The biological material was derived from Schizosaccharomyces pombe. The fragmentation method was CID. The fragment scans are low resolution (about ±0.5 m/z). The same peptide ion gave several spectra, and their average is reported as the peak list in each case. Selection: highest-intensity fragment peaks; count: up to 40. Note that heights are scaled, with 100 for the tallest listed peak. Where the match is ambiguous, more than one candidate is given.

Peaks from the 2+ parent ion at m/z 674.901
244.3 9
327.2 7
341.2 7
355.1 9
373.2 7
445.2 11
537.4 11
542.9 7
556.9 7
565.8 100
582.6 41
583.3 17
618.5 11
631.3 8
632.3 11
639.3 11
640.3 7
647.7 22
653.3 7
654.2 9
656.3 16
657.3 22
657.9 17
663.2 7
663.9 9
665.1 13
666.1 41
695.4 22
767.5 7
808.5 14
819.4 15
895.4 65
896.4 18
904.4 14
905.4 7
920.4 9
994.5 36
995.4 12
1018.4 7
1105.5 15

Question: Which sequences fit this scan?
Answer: IAGLVSLIHNSPK [very strong]

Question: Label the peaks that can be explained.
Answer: 895.4 y8, 582.6 y11^2+ or y5, 666.1 prec-H2O^2+, 994.5 y9, 695.4 y6, 896.4 y8 isotope, 1105.5 b11, 808.5 y7, 904.4 b9, 995.4 y9 isotope, 618.5 y12^2+, 445.2 y4, 355.1 b4, 244.3 y2, 654.2 b7, 905.4 b9 isotope, 767.5 b8, 1018.4 b10, 327.2 a4